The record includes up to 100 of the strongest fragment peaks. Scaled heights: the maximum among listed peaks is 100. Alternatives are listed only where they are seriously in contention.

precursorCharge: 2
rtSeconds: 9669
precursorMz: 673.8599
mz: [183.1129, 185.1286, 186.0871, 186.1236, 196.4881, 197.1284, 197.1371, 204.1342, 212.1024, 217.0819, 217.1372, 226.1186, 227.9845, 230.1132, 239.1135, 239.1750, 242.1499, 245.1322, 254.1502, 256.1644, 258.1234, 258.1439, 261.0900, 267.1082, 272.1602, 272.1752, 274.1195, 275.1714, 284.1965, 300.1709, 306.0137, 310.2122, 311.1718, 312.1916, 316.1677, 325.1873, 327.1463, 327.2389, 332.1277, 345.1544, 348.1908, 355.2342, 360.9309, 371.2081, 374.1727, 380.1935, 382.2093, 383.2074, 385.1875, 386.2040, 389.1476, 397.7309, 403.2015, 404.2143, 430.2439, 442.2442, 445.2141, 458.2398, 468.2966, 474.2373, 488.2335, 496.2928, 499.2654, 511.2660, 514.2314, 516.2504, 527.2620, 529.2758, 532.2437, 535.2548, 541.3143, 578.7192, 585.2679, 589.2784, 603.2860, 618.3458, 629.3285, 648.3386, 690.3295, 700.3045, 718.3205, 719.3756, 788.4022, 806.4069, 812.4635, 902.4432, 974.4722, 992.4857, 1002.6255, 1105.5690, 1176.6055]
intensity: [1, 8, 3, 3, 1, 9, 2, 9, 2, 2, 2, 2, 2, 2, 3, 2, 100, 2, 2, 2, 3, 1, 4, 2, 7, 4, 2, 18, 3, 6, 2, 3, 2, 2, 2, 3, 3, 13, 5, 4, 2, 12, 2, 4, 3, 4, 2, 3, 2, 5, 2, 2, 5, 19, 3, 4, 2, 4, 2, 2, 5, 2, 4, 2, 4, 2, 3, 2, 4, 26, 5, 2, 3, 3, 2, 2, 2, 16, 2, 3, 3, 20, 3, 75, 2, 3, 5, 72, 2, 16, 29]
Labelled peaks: 204.1342: y2 | 275.1714: y3 | 404.2143: y4 | 535.2548: y5 | 648.3386: y6 | 719.3756: y7 | 806.4069: y8 | 992.4857: y9 | 1105.5690: y10 | 1176.6055: y11 | 242.1499: b3 | 355.2342: b4 | 541.3143: b5 | 812.4635: b8 | 186.1236: y2-18 | 258.1439: y3-17 | 386.2040: y4-18 | 788.4022: y8-18 | 974.4722: y9-18 | 488.2335: y9-17^2 | 327.2389: a4 | 185.1286: internal-AL | 217.1372: internal-LM-28 | 245.1322: internal-LM | 254.1502: internal-SAL-18 | 261.0900: internal-ME | 272.1602: internal-SAL | 272.1752: internal-LW-28 | 274.1195: internal-WS | 284.1965: internal-VAL | 300.1709: internal-LW | 316.1677: internal-ALM | 327.1463: internal-WSA-18 | 332.1277: internal-MEA | 345.1544: internal-WSA | 371.2081: internal-ALW | 374.1727: internal-LME | 389.1476: internal-MEAG | 403.2015: internal-SALM | 445.2141: internal-ALME | 458.2398: internal-ALWS
ID: AVALWSALMEAGK (almost certain)
PTMs: none
Chemical formula: C61H99N15O17S
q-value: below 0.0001
Taxon: Chlorobaculum tepidum
Residues whose order the peaks leave open: A1-V2, G12-K13

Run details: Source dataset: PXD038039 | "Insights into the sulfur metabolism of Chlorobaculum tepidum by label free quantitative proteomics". Sample species: Chlorobaculum tepidum TLS. Conditions of this sample: material: whole cell lysate; time: 20 hours post incubation. The digestion used trypsin. Fragmentation was done with HCD.